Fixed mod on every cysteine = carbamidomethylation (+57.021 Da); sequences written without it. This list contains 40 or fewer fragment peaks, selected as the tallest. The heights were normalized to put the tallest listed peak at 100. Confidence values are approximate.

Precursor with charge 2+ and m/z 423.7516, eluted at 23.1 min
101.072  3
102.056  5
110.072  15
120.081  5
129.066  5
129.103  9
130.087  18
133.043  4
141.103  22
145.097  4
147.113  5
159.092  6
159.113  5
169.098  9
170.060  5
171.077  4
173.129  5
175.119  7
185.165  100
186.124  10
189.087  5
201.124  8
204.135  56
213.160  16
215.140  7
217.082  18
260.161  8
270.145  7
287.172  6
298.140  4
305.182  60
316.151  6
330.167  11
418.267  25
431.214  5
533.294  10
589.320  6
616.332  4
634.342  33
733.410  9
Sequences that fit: none found

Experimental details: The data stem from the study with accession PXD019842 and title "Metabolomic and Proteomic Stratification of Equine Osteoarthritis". The sample derives from Equus caballus. The proteins had been digested by trypsin. For these measurements the instrument was Q Exactive.